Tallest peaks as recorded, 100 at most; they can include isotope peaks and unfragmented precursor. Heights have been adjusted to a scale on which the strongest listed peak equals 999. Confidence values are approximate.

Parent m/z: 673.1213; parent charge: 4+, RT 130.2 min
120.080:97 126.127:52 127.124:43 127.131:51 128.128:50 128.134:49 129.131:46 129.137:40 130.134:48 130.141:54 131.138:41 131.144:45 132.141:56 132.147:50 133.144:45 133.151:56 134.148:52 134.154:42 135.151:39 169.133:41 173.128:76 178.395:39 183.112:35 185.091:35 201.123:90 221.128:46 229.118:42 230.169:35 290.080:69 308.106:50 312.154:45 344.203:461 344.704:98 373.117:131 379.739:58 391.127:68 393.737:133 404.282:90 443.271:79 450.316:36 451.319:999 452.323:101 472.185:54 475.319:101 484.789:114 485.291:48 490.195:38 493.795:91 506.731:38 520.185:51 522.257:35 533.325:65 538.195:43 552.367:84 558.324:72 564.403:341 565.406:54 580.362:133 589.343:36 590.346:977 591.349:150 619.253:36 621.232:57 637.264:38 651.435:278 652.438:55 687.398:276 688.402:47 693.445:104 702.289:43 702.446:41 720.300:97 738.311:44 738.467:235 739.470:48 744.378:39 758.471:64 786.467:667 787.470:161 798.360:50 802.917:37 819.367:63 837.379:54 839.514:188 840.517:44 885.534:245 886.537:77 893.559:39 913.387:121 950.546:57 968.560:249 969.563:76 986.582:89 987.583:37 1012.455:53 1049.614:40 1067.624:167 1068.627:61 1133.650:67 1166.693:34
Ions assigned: 120.080 (F immonium); 126.127 (reporter ion); 127.124 (reporter ion); 127.131 (reporter ion); 128.128 (reporter ion); 128.134 (reporter ion); 129.131 (reporter ion); 129.137 (reporter ion); 130.134 (reporter ion); 130.141 (reporter ion); 131.138 (reporter ion); 131.144 (reporter ion); 132.141 (reporter ion); 132.147 (reporter ion); 133.144 (reporter ion); 133.151 (reporter ion); 134.148 (reporter ion); 134.154 (reporter ion); 135.151 (reporter ion); 173.128 (internal-VT-28); 183.112 (internal-VT-18); 201.123 (internal-VT); 229.118 (internal-VE); 290.080 (internal-C[Carbamidomethyl]E); 308.106 (internal-FC[Carbamidomethyl]); 312.154 (internal-DPV); 373.117 (internal-C[Carbamidomethyl]ET-18); 391.127 (internal-C[Carbamidomethyl]ET); 404.282 (b1); 451.319 (y1); 452.323 (y1 13C); 475.319 (b2); 490.195 (internal-C[Carbamidomethyl]ETV); 538.195 (internal-TFC[Carbamidomethyl]E); 564.403 (y2); 565.406 (y2 13C); 590.346 (b3); 591.349 (b3 13C); 651.435 (y3); 652.438 (y3 13C); 687.398 (b4); 688.402 (b4 13C); 738.467 (y4); 739.470 (y4 13C); 758.471 (a5); 786.467 (b5); 787.470 (b5 13C); 839.514 (y5); 840.517 (y5 13C); 885.534 (b6); 886.537 (b6 13C); 950.546 (y6-18); 968.560 (y6); 969.563 (y6 13C); 986.582 (b7); 987.583 (b7 13C); 1049.614 (y7-18); 1067.624 (y7); 1068.627 (y7 13C); 1133.650 (b8); 1166.693 (y8)
Peptide matches:
  [TMTpro]-VADPVVTFC[Carbamidomethyl]ETVVETSSLK[TMTpro] (confidence 99%)
Calculated mass: 2688.4541 Da
Precursor error: +0.7 ppm
Share of listed intensity explained: 73%
Bonds covered: 16 of 18
Species: Homo sapiens
Measured neutral mass: 2688.456 Da

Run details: Sample from Homo sapiens. Recorded for this sample: extract: phosphopeptide enrichment (Fe-NTA). Proteins were digested with trypsin. Precursors were fragmented using HCD; instrument: Orbitrap Fusion Lumos.